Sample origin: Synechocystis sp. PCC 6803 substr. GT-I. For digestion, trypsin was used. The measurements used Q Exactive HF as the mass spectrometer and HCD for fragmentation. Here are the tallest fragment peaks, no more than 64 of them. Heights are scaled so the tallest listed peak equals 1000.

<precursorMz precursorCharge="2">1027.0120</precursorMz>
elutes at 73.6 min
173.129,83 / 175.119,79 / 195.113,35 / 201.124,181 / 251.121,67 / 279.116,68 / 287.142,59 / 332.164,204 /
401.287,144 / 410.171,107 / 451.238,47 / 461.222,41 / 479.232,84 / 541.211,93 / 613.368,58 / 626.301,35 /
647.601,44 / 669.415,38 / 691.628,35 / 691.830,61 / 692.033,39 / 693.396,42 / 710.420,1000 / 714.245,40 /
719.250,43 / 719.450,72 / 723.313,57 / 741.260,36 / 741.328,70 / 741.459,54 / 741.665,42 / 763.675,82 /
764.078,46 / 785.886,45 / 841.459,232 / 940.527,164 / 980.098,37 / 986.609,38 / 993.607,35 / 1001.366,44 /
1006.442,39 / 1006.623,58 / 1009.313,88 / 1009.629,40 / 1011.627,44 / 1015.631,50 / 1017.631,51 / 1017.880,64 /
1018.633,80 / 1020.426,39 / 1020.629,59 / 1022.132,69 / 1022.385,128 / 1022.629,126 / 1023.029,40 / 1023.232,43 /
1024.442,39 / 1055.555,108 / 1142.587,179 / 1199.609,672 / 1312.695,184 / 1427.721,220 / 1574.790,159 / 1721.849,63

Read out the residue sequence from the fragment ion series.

The 2+ precursor at m/z 1027.0120 corresponds to a neutral mass of 2052.009 Da.

We read the y series from the C-terminus, starting from water plus a proton (19.018):
y1 175.119: +156.101 = R
y3 401.287: +226.168 = a gap consistent with L/I + L/I
y5 613.368: +212.081 = a gap, perhaps D + P
y6 710.420: +97.052 = P
y7 841.459: +131.039 = M
y8 940.527: +99.068 = V
y9 1055.555: +115.028 = D
y10 1142.587: +87.032 = S
y11 1199.609: +57.022 = G
y12 1312.695: +113.086 = L/I
y13 1427.721: +115.026 = D
y14 1574.790: +147.069 = F
y15 1721.849: +147.059 = F
End of the y ladder to MH+: 331.17 = residues not identified by this step

b ladder (N-terminus first), start = proton (1.007):
b2 201.124: +200.117 = a gap, perhaps L/I + S, or T + V
b3 332.164: +131.040 = M
b4 479.232: +147.068 = F
b5 626.301: +147.069 = F
b6 741.328: +115.027 = D

Result: <gap 200.117>MFFDLGSDVMP<gap 212.081><gap 226.168>R, incomplete where a mass is shown. I and L are not distinguished.

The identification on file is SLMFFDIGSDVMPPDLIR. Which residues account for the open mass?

The gap of 200.117 is SL, calculated 200.116.
The gap of 212.081 is PD, calculated 212.080.
The gap of 226.168 is LI, calculated 226.168.
Whole peptide: calculated 2052.006 Da, measured 2052.009.

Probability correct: 99%
Matched peaks: y1 175.119, y3 401.287, y5 613.368, y6 710.420, y7 841.459, y8 940.527, y9 1055.555, y10 1142.587, y11 1199.609, y12 1312.695, y13 1427.721, y14 1574.790, y15 1721.849, b2 201.124, b3 332.164, b4 479.232, b5 626.301, b6 741.328, y6-NH3 693.396, b4-H2O 461.222, b6-H2O 723.313, a2 173.129, a4 451.238, internal-PP 195.113, internal-MF-CO 251.121, internal-MF 279.116, internal-FFD 410.171, internal-MFFD 541.211